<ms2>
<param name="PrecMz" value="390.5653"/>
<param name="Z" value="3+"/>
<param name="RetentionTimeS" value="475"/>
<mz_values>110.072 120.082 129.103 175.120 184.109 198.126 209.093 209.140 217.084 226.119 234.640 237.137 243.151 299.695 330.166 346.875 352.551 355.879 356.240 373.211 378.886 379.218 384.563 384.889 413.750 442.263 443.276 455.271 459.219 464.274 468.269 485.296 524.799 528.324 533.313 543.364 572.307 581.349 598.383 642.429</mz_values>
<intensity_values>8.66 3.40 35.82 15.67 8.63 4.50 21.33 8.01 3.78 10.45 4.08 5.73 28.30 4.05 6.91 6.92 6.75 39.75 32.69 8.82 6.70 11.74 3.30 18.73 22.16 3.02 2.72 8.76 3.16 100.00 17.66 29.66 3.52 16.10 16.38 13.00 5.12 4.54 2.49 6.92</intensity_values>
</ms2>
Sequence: NKTDLLPGRR
Certainty: 99%
Chemical formula: C49H88N18O15; Calculated monoisotopic mass: 1168.6677 Da; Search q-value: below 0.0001; Protein match: tRNA modification GTPase MnmE (mnmE, A0A8S0XUX2); Species: Acididesulfobacillus acetoxydans; Neutral mass: 1168.674 Da
Labelled peaks:
y8++ 464.27
y6++ 356.24
y4 485.30
y4++ 243.15
y7++ 413.75
parent-NH3+++ 384.89
y4-NH3 468.27
y9++ 528.32
y1 175.12
b2-NH3 226.12
y8-H2O++ 455.27
int TDL 330.17
y9+++ 352.55
b5 572.31
y5-NH3 581.35
y4-NH3++ 234.64
y5++ 299.70
int TD 217.08
parent-H2O+++ 384.56
b4 459.22
y5 598.38

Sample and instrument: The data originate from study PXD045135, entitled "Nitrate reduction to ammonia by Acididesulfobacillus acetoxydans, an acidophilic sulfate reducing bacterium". The origin of the sample is Acididesulfobacillus acetoxydans. Experimental condition: strain: DSM 29876; material: cells; medium: anoxic basal medium with glycerol and yeast extract; time: mid-exponential phase; treatment: nitrate as electron acceptor (20 mM nitrate). The sample was digested using trypsin. Instrument: Orbitrap Exploris 480 (fragmentation by HCD).